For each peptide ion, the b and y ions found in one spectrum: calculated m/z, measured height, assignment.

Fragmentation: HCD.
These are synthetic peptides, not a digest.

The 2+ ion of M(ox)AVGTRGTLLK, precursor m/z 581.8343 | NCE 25
147.1128|100% (y1)
219.0798|35% (b2)
260.1969|49% (y2)
318.1482|45% (b3)
373.2809|7% (y3)
375.1697|2% (b4)
395.6974|9% (b8^2)
423.2638|3% (y8^2)
452.2395|28% (b9^2)
472.7980|21% (y9^2)
474.3286|3% (y4)
508.3166|4% (y10^2)
508.7815|19% (b10^2)
531.3501|6% (y5)
632.3185|5% (b6)
687.4512|4% (y6)
689.3399|1% (b7)
788.4988|9% (y7)
790.3876|13% (b8)
845.5203|47% (y8)
903.4717|50% (b9)
944.5887|24% (y9)
1015.6259|5% (y10)
1016.5557|76% (b10)

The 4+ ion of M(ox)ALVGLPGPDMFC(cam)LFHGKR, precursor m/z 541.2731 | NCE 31
175.1190|15% (y1)
219.0798|13% (b2)
249.1508|5% (y4^2)
303.2139|2% (y2)
322.6850|2% (y5^2)
332.1638|15% (b3)
360.2354|16% (y3)
379.2270|2% (y6^2)
431.2323|5% (b4)
459.2423|7% (y7^2)
469.8935|46% (y11^3)
488.2537|30% (b5)
488.9007|2% (y12^3)
497.2943|15% (y4)
521.2516|100% (y13^3)
532.7766|16% (y8^2)
598.2968|28% (y9^2)
601.3378|25% (b6)
644.3627|17% (y5)
655.8102|24% (y10^2)
704.3367|53% (y11^2)
732.8474|71% (y12^2)
755.4120|3% (b8)
757.4468|11% (y6)
781.3738|38% (y13^2)
917.4774|14% (y7)
967.4918|2% (b10)
1064.5458|9% (y8)
1195.5863|2% (y9)
1310.6133|2% (y10)

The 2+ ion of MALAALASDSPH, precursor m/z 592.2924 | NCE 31
156.0768|37% (y1)
203.0849|100% (b2)
253.1295|86% (y2)
307.1324|1% (y6^2)
316.1689|79% (b3)
340.1616|22% (y3)
363.6745|2% (y7^2)
387.2061|32% (b4)
399.1931|1% (y8^2)
434.7116|1% (y9^2)
455.1885|16% (y4)
458.2432|30% (b5)
491.2536|3% (y10^2)
542.2205|55% (y5)
571.3272|7% (b6)
613.2576|98% (y6)
642.3643|2% (b7)
726.3417|68% (y7)
729.3964|2% (b8)
797.3788|77% (y8)
868.4159|62% (y9)
981.5000|22% (y10)
1052.5371|9% (y11)

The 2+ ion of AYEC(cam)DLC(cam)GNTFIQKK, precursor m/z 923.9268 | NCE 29
147.1128|28% (y1)
235.1077|82% (b2)
275.2078|42% (y2)
364.1503|37% (b3)
403.2664|59% (y3)
516.3504|34% (y4)
524.1810|9% (b4)
604.8264|16% (y10^2)
639.2079|31% (b5)
663.4188|25% (y5)
742.3552|52% (y12^2)
752.2920|22% (b6)
764.4665|19% (y6)
806.8765|65% (y13^2)
878.5094|11% (y7)
888.4082|14% (y14^2)
935.5309|100% (y8)
1095.5615|98% (y9)
1208.6456|49% (y10)
1323.6726|39% (y11)
1483.7032|38% (y12)
1612.7458|13% (y13)

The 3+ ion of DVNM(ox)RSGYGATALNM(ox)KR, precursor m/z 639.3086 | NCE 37
175.1190|100% (y1)
215.1026|44% (b2)
282.6497|10% (y4^2)
303.2139|24% (y2)
329.1456|18% (b3)
339.1918|29% (y5^2)
374.7104|34% (y6^2)
425.2342|28% (y7^2)
450.2493|20% (y3)
460.7527|8% (y8^2)
489.2635|7% (y9^2)
498.7138|18% (b9^2)
534.2324|5% (b10^2)
564.2922|97% (y4)
632.2820|10% (b5)
677.3763|99% (y5)
719.3141|9% (b6)
720.8724|5% (y13^2)
748.4134|81% (y6)
776.3356|48% (b7)
849.4611|49% (y7)
851.4116|16% (y15^2)
920.4982|10% (y8)
939.3989|22% (b8)
977.5197|20% (y9)
996.4203|39% (b9)
1067.4575|29% (b10)

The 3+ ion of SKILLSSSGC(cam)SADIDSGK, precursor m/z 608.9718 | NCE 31
147.1128|24% (y1)
204.1343|12% (y2)
216.1343|23% (b2)
291.1663|40% (y3)
329.2183|21% (b3)
406.1932|41% (y4)
442.3024|33% (b4)
476.7057|17% (y9^2)
505.2164|3% (y10^2)
519.2773|36% (y5)
555.3865|35% (b5)
634.3043|76% (y6)
642.4185|11% (b6)
705.3414|62% (y7)
729.4505|9% (b7)
792.3734|100% (y8)
816.4825|6% (b8)
839.9012|3% (b17^2)
873.5040|10% (b9)
952.4041|17% (y9)
1009.4255|23% (y10)
1033.5347|6% (b10)
1096.4575|8% (y11)
1183.4895|4% (y12)
1270.5216|5% (y13)

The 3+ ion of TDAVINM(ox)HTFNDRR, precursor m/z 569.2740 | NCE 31
166.1137|7% (y2^2)
175.1190|20% (y1)
217.0819|100% (b2)
288.1190|81% (b3)
331.2201|35% (y2)
387.1874|12% (b4)
404.7067|2% (y6^2)
473.2361|9% (y7^2)
546.7538|7% (y8^2)
603.7753|48% (y9^2)
660.3173|96% (y10^2)
709.8515|42% (y11^2)
745.3701|83% (y12^2)
802.8835|29% (y13^2)

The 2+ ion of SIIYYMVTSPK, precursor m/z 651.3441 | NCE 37
147.1128|11% (y1)
201.1234|100% (b2)
244.1656|69% (y2)
314.2074|19% (b3)
331.1976|45% (y3)
432.2453|35% (y4)
531.3137|21% (y5)
662.3542|32% (y6)
825.4175|49% (y7)
988.4808|43% (y8)
1101.5649|20% (y9)

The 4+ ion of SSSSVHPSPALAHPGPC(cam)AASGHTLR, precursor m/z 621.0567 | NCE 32
175.0713|16% (b2)
175.1190|15% (y1)
195.1152|1% (y5^3)
263.6584|8% (y4^2)
288.2030|3% (y2)
292.1692|7% (y5^2)
335.6852|7% (y6^2)
349.1354|2% (b4)
357.1784|3% (y10^3)
371.2037|6% (y7^2)
385.1774|1% (b8^2)
389.2507|11% (y3)
406.7223|2% (y8^2)
408.5365|13% (y12^3)
420.2107|3% (b13^3)
454.2228|5% (y13^3)
535.2640|23% (y10^2)
539.2756|4% (y16^3)
557.2632|10% (b17^3)
561.2829|2% (b12^2)
563.7747|13% (y11^2)
571.6265|16% (y17^3)
583.3311|15% (y5)
585.2627|17% (b6)
600.6371|3% (y18^3)
612.3011|100% (y12^2)
629.8124|5% (b13^2)
632.9881|6% (y19^3)
670.3631|28% (y6)
678.6744|7% (y20^3)
680.8306|5% (y13^2)
698.3254|3% (b22^3)
706.8495|2% (b15^2)
716.3491|3% (y14^2)
741.4002|20% (y7)
755.3759|3% (b16^2)
769.3475|4% (b8)
769.7186|10% (y23^3)
772.8912|3% (y15^2)
798.7292|6% (y24^3)
808.4097|3% (y16^2)
812.4373|10% (y8)
835.3912|6% (b17^2)
856.9361|12% (y17^2)
870.9097|7% (b18^2)
900.4521|4% (y18^2)
906.4283|5% (b19^2)
937.4374|5% (b10)
948.9785|14% (y19^2)
972.4680|4% (y9)
1050.5215|4% (b11)
1121.5586|13% (b12)
1126.5422|3% (y11)
1223.5950|10% (y12)
1258.6174|4% (b13)

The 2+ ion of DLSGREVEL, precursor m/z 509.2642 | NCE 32
132.1019|23% (y1)
229.1183|20% (b2)
261.1445|2% (y2)
316.1503|1% (b3)
329.6614|1% (b6^2)
529.2729|7% (b5)
645.3566|2% (y5)
658.3155|32% (b6)
757.3839|15% (b7)
789.4101|100% (y7)
886.4265|24% (b8)

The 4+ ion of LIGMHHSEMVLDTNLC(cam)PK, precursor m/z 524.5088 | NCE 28
147.1128|15% (y1)
227.1754|36% (b2)
244.1656|65% (y2)
259.1438|3% (y4^2)
284.1969|2% (b3)
316.1653|2% (y5^2)
366.6891|11% (y6^2)
404.1962|53% (y3)
424.2025|3% (y7^2)
453.2185|49% (b8^2)
480.7446|15% (y8^2)
515.2463|3% (y13^3)
517.2803|63% (y4)
518.7388|100% (b9^2)
552.2963|3% (b5)
568.2730|95% (b10^2)
617.9565|4% (b16^3)
624.8150|17% (b11^2)
631.3232|51% (y5)
682.3285|47% (b12^2)
689.3552|7% (b6)
732.3709|25% (y6)
732.8524|11% (b13^2)
776.3872|3% (b7)
847.3978|28% (y7)
905.4298|12% (b8)
906.4155|7% (y15^2)
960.4819|7% (y8)
1036.4703|26% (b9)
1135.5387|20% (b10)
1248.6228|3% (b11)

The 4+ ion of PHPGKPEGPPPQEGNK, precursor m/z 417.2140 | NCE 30
147.1128|3% (y1)
166.5895|3% (b3^2)
235.1190|12% (b2)
261.1557|5% (y2)
318.1772|19% (y3)
332.1717|100% (b3)
332.1750|100% (b10^3)
364.5259|6% (b11^3)
407.2121|4% (b12^3)
447.2198|39% (y4)
449.2325|40% (b9^2)
450.2263|7% (b13^3)
497.7589|28% (b10^2)
546.2853|14% (b11^2)
575.2784|12% (y5)
575.2804|12% (y11^2)
610.3146|9% (b12^2)
667.8386|5% (y13^2)
672.3311|21% (y6)